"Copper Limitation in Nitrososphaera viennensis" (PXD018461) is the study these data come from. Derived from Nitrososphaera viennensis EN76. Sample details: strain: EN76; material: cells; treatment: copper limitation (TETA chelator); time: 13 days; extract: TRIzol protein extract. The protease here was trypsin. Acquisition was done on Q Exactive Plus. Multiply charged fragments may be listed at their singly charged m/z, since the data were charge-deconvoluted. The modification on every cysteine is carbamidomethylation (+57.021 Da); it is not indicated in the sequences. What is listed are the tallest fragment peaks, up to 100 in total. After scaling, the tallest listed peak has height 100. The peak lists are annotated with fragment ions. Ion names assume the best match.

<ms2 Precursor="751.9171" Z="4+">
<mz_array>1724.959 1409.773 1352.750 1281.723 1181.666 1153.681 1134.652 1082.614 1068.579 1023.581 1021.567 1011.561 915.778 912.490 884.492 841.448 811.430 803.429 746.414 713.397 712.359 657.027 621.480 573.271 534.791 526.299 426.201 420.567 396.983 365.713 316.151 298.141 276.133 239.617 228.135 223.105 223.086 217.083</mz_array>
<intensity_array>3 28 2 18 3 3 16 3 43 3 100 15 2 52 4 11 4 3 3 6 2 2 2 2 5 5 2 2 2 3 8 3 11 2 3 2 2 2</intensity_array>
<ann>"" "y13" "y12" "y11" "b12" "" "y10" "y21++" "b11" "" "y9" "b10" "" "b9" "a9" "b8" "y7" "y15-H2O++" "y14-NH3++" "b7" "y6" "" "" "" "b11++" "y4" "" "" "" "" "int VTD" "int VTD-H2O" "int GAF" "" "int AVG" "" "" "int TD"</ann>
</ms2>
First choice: LVDRGTAQAVGIVTDVGAFLPIVADHLEK (prob. 99%)
Elemental formula: C135H222N36O41 | Bonds covered: 14 of 28